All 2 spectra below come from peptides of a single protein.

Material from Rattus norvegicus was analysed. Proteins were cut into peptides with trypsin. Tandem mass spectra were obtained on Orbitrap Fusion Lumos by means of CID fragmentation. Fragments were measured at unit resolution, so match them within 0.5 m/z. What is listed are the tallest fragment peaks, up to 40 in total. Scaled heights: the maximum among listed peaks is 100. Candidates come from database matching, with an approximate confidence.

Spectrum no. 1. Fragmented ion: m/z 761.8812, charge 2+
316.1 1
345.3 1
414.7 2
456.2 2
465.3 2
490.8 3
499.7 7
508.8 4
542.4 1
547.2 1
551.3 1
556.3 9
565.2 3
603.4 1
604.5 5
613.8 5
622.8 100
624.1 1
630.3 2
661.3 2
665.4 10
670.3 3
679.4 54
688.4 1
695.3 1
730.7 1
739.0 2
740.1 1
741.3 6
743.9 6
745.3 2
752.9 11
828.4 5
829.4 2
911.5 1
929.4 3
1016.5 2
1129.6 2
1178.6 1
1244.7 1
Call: [TMT6plex]-DGTTHSTSLDLF
Certainty: 0.99
Assignments: b1+ (345.3) | b8++ (508.8) | b9-H2O++ (556.3) | b9++ (565.2) | b10++ (622.8) | b11++ (679.4) | b5+ (741.3) | precursor-H2O++ (752.9) | b6+ (828.4) | b6+ iso1 (829.4) | b7-H2O+ (911.5) | b7+ (929.4) | b8+ (1016.5) | b9+ (1129.6)

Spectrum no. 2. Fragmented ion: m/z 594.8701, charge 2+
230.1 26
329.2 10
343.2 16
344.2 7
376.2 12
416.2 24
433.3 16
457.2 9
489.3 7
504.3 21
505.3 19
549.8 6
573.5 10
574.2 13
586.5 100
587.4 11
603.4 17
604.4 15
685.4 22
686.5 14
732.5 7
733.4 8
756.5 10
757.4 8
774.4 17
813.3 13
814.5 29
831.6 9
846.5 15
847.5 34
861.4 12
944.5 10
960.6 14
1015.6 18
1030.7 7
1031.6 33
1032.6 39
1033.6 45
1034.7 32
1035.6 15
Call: [TMT6plex]-LNEVAGK[TMT6plex]
Certainty: 0.99
Assignments: b1+ (343.2) | y1+ (376.2) | y2-NH3+ (416.2) | y2+ (433.3) | b2+ (457.2) | y3+ (504.3) | y4+ (603.4) | b4+ (685.4) | y5+ (732.5) | b5+ (756.5) | b6+ (813.3) | y6+ (846.5)

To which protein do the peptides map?
Argininosuccinate synthase (Ass1, P09034).

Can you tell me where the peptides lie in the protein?
DGTTHSTSLDLF (240-251), LNEVAGK (254-260).

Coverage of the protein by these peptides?
19 of 412 amino acid residues (5%).